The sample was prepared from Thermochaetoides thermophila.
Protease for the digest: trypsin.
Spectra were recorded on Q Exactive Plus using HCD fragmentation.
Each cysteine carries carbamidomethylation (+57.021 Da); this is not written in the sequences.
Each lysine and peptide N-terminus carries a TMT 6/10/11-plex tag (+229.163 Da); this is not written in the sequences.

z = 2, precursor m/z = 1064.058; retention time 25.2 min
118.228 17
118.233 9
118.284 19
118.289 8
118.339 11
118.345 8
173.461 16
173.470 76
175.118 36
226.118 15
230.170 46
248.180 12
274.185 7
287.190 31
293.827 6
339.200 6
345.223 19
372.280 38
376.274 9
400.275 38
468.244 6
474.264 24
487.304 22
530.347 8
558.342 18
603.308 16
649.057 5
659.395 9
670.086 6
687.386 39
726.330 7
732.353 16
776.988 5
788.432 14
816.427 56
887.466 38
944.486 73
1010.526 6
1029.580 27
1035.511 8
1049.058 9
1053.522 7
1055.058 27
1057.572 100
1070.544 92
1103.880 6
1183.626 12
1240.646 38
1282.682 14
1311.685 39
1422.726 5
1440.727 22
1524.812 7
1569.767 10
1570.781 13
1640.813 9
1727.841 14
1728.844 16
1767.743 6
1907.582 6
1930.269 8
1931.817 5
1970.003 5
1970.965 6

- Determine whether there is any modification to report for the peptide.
  No modification to report.

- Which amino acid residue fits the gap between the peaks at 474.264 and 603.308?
  For a gap of 129.044, the match is glutamate (E), with residue mass 129.043.

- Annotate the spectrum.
  175.12 y1 | 226.12 internal-PQ | 230.17 cleaved tag | 274.19 y2 | 287.19 b1 | 339.20 internal-LPQ | 345.22 y3 | 372.28 a2 | 400.28 b2 | 468.24 internal-PQIE | 474.26 y4 | 487.30 b3 | 530.35 a4 | 558.34 b4 | 603.31 y5 | 659.40 a5 | 687.39 b5 | 726.33 internal-PQIEEE | 732.35 y6 | 788.43 a6 | 816.43 b6 | 887.47 b7 | 944.49 b8 | 1029.58 a9 | 1053.52 y9-NH3 | 1055.06 precursor-H2O²⁺ | 1057.57 b9 | 1070.54 y9 | 1183.63 y10 | 1240.65 y11 | 1282.68 b11 | 1311.69 y12 | 1422.73 y13-H2O | 1440.73 y13 | 1524.81 b13 | 1569.77 y14 | 1570.78 y14+i | 1640.81 y15 | 1727.84 y16 | 1728.84 y16+i

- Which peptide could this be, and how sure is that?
  GISAEEAGLPQIEEEAVR, confident

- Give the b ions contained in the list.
  b1, b2, b3, b4, b5, b6, b7, b8, b9, b11 and b13.

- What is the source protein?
  5-methyltetrahydropteroyltriglutamate-homocysteine S-methyltransferase-like protein (CTHT_0007760, G0RYS8, Chaetomium thermophilum), residues 29 to 46.

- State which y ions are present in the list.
  y1, y2, y3, y4, y5, y6, y9, y10, y11, y12, y13, y14, y15 and y16.